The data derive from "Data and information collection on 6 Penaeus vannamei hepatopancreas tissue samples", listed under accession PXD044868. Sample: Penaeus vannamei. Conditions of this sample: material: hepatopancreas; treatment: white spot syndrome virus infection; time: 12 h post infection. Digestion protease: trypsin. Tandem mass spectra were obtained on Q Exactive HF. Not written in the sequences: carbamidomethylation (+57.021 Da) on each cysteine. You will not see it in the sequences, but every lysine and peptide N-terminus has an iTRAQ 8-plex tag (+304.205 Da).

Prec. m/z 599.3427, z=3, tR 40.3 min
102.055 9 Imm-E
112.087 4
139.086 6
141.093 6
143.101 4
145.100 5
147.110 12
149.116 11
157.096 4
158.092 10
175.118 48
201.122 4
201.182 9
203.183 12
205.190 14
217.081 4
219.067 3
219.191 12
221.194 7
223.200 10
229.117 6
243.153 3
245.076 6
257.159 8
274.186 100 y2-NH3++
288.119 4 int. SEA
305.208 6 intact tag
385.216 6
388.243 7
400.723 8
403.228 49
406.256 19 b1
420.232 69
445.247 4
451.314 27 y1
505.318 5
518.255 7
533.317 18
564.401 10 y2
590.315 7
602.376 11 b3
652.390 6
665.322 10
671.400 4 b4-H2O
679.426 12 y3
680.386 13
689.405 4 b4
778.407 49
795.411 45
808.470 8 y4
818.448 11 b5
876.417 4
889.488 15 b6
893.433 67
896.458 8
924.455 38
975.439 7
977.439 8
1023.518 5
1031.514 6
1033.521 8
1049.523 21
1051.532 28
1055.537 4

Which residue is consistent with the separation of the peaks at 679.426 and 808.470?
Delta = 129.044; match: glutamate (E) (residue mass 129.043).

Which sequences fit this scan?
1) TPVSEAVEDIK [secure]

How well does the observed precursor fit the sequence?
The expected m/z is 599.3469, making the error -7.0 ppm.

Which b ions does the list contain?
b1, b3, b4, b5 and b6.